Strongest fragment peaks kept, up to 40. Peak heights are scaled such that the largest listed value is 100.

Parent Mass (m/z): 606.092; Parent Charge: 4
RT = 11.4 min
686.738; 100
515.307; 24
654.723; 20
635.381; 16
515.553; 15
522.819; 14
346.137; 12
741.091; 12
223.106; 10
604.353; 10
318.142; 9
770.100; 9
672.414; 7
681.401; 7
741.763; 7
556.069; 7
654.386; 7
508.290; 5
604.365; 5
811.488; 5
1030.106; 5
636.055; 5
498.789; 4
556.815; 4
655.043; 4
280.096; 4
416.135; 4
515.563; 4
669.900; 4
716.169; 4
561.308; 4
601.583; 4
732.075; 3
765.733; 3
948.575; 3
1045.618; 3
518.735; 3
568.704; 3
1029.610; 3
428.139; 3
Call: [Acetyl]-ASYPGPGKSKAKYPFKKRAGLQ, very likely, 90%
PTMs: acetylation on the N-terminus; Protein: AMP deaminase 2 (Ampd2, Q9DBT5); Location: 2-23; Protein's organism: Mus musculus
Peak annotations:
672.414  y6+
522.819  y9++
604.353  y10++
811.488  y14++
635.381  y17+++
654.386  y18+++
1029.610  y19++
686.738  y19+++
515.307  y19++++
741.091  y20+++
556.069  y20++++
770.100  y21+++
346.137  b3-H2O+
601.583  prec-H2O++++
318.142  int. YPG
515.553  y19++++ isotope
1030.106  y19++ isotope

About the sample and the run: Biological source: Mus musculus. Sample conditions: material: pancreas; extract: endogenous peptide extract. The peptides under study were measured in the absence of a protease digestion step. Mass spectrometer: timsTOF HT.